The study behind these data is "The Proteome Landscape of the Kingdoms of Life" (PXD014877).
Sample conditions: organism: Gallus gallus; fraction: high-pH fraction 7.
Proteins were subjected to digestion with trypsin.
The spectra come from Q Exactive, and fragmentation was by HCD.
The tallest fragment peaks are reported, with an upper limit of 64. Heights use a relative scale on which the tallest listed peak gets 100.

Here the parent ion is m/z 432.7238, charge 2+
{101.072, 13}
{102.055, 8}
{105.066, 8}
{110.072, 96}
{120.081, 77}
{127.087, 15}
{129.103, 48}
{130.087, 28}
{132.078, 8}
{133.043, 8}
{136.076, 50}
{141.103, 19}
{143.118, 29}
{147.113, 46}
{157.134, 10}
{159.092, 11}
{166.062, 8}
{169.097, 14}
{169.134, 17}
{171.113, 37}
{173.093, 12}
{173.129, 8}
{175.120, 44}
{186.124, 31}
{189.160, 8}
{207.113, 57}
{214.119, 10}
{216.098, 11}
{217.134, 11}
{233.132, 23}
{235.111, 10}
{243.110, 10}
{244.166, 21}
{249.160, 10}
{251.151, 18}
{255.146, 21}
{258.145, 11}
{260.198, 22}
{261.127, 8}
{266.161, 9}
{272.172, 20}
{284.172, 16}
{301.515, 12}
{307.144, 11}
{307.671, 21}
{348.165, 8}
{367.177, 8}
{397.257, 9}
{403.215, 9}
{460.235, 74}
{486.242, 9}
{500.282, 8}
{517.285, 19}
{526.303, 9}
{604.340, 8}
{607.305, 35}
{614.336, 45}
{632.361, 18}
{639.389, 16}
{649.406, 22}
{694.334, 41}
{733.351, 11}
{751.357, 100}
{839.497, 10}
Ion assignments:
y1 +R 175.120
y2 +P 272.172
y3 +M 403.215
y4 +G 460.235
y5 +F 607.305
y6 +S 694.334
y7 +G 751.357
b2 +LG 171.113
b3 +S 258.145
y2-NH3 255.146
y7-H2O 733.351
y7-H2O 2+ 367.177
a2 143.118
immonium F 120.081
First choice: LGSFGMPR
Posterior probability: 99%
Mods: none | Precursor error: +0.8 ppm | Matched intensity: 36% | Backbone bonds with an ion: 7 of 7 | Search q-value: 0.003 | Observed mass: 863.433 Da | Peptide ends: one end was not made by the enzyme | Residues whose order the peaks leave open: none